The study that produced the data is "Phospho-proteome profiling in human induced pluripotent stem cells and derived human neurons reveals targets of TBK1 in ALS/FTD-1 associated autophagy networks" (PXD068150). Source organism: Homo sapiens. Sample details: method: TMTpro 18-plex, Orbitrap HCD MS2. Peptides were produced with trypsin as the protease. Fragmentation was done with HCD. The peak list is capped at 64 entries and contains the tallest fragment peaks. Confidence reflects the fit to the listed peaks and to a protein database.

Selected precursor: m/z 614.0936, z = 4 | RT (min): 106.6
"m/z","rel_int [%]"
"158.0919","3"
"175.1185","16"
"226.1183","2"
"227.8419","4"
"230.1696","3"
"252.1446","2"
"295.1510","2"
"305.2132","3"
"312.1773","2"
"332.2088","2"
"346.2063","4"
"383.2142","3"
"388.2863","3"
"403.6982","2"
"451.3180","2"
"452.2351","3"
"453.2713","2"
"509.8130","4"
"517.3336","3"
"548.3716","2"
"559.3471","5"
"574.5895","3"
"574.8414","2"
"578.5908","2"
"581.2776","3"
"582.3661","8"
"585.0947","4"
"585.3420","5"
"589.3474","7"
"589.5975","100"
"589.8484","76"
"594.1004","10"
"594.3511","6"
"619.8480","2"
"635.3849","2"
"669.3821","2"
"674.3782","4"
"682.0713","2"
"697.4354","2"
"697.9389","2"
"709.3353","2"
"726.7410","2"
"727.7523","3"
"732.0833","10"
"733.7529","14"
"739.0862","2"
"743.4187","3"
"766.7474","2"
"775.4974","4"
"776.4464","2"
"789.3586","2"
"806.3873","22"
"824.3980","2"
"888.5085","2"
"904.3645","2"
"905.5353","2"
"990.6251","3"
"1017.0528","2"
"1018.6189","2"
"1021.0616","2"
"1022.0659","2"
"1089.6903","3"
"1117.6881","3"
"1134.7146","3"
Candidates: {"[TMTpro]-RTEITIVK[TMTpro]PQES[Phospho]AHR": "very strong"}
Mods: a TMTpro tag on the N-terminus, a TMTpro tag on K8 and phosphorylation on S12
Mass error: +0.2 ppm
Bond coverage: 9 of 14
Protein match: Septin-9 (SEPTIN9, Q9UHD8)
Residues: 149-163
Measured neutral mass: 2452.345 Da
Order not shown by the fragments: R1-E3, I4-T5, P9-E11
Annotation: p-H3PO4++++ at 589.5975 | p-H3PO4++++ isotope at 589.8484 | y7-H3PO4+ at 806.3873 | y1+ at 175.1185 | b7++ at 559.3471 | b3-NH3+ at 674.3782 | b6++ at 509.8130 | b8++ at 775.4974 | b3++ at 346.2063 | cleaved tag at 305.2132 | y3+ at 383.2142 | y4-H3PO4+ at 452.2351 | b8+++ at 517.3336 | b7+ at 1117.6881 | y1-NH3+ at 158.0919 | a7+ at 1089.6903 | a6+ at 990.6251 | y5-H3PO4+ at 581.2776 | b6+ at 1018.6189 | b11+++ at 635.3849 | b5-NH3+ at 888.5085 | y11-H3PO4++ at 776.4464 | y2+ at 312.1773 | b5+ at 905.5353 | y8-H3PO4++ at 619.8480 | y7-H3PO4++ at 403.6982 | y6-H3PO4+ at 709.3353 | b5++ at 453.2713 | PQ internal at 226.1183 | y2-NH3+ at 295.1510 | y9-H3PO4++ at 669.3821 | y7+ at 904.3645